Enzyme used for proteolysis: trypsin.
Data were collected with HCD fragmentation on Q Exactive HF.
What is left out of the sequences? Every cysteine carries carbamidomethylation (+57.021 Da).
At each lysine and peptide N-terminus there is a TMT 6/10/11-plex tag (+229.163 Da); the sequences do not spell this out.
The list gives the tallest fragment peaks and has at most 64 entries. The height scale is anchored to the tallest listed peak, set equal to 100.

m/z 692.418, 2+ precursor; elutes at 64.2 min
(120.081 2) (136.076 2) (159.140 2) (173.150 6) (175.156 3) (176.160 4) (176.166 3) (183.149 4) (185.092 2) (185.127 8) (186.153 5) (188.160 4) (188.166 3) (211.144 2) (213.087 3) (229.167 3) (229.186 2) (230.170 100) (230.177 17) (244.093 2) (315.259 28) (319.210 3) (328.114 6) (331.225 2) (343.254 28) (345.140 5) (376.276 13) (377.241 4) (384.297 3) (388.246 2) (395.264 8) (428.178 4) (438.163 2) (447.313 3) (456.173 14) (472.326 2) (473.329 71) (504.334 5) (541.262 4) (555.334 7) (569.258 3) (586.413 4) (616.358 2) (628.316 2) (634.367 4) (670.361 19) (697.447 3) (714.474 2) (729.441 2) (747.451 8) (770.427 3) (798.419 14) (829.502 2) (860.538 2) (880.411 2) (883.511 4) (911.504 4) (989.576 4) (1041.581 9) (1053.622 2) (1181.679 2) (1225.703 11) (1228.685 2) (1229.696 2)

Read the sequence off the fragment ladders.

At charge 2+, a precursor m/z of 692.418 gives a neutral mass of 1382.821 Da.

y series, C-terminal end first, starting from the mass of water plus a proton (19.018):
y1 376.276: +357.258 = K(+229.16)
y2 473.329: +97.053 = P
y3 586.413: +113.084 = L/I
y4 714.474: +128.061 = Q
y5 829.502: +115.028 = D
y7 1041.581: +212.079 = a gap that fits D + P (order open)
Last y -> MH+ (whole peptide): 342.25 = L/I with the terminal +229.16

b series, reading in from the N-terminus, initial value a proton (1.007):
b1 343.254: +342.247 = L/I with the terminal +229.16
b3 555.334: +212.080 = a gap that fits D + P (order open)
b4 670.361: +115.027 = D
b5 798.419: +128.058 = Q
b6 911.504: +113.085 = L/I
Whole peptide (MH+, less water) minus the last b ion: 454.31 = a gap that fits K(+229.16) + P (order open)

From these steps alone: L{212.080}DQLPK. L stands for leucine or isoleucine, which have the same mass.

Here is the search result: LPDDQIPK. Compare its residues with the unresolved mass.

PD weighs 212.080, for the gap of 212.080.
The whole peptide comes to 1382.818 Da, against 1382.821 measured.

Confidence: almost certain, 99%
Peak annotations: y1 +K = 376.276, y2 +P = 473.329, y3 +I = 586.413, y4 +Q = 714.474, y5 +D = 829.502, y7 +PD = 1041.581, b1 +L = 343.254, b3 +PD = 555.334, b4 +D = 670.361, b5 +Q = 798.419, b6 +I = 911.504, y4-NH3 = 697.447, a1 = 315.259, a5 = 770.427, a6 = 883.511, internal-IP-CO = 183.149, internal-PD-CO = 185.092, internal-IP = 211.144, internal-PD = 213.087, internal-DQ = 244.093, internal-PDD = 328.114, internal-PDDQ = 456.173, internal-PDDQI = 569.258, intact tag = 230.170